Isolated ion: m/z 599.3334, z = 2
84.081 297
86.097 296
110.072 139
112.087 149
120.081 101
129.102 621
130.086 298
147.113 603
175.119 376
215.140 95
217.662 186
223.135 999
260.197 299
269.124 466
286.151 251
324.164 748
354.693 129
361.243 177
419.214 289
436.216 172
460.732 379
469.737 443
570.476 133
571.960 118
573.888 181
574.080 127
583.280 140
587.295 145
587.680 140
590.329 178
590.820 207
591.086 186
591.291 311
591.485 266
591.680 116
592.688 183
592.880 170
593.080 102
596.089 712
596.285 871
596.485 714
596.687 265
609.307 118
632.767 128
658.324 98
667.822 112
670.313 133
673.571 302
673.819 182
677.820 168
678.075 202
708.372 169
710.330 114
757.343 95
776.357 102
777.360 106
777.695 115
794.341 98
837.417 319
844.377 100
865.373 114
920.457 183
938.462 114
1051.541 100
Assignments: {"147.11": "y1 +K", "260.20": "y2 +L", "361.24": "y3 +T", "609.31": "b5", "708.37": "b6 +V", "354.69": "b6^2+", "837.42": "b7 +E", "419.21": "b7^2+", "938.46": "b8 +T", "469.74": "b8^2+", "1051.54": "b9 +L", "129.10": "y1-18", "130.09": "y1-17", "591.29": "b5-18", "920.46": "b8-18", "460.73": "b8-18^2+", "590.33": "precursor-18^2+", "590.82": "precursor-17^2+", "84.08": "Imm-K-17", "86.10": "Imm-L/I", "110.07": "Imm-H", "112.09": "Imm-R-17"}
Best hit: HRDSIVETLK
How sure: high
Not ruled out: nothing close
Mods: none | Elemental formula: C51H88N16O17 | Mass error: +0.8 ppm | Matched intensity: 36% | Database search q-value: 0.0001 | From protein: ATP-dependent RNA helicase DHX29 (Dhx29, Q6PGC1) | Species: Mus musculus | Neutral mass: 1196.652 Da | Order not fixed by the main ion series: H1-I5
Further peaks fit a co-eluting peptide: DYRQSSGASSSSFSSSR [z=3] - y1 175.12, y4 436.22, y5 583.28, y6 670.31, y7 757.34, b7 794.34, y8 844.38, b8 865.37

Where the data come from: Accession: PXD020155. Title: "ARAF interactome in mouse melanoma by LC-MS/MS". The sample was taken from Mus musculus. Sample details: strain: NRAS-mutated mouse melanoma cells; material: cultured melanoma cells; medium: HAM F-12 with 10% fetal bovine serum; extract: anti-ARAF immunoprecipitation, on-bead tryptic digest. Proteolytic enzyme: trypsin. Fragmentation by HCD; spectra measured on Q Exactive HF-X.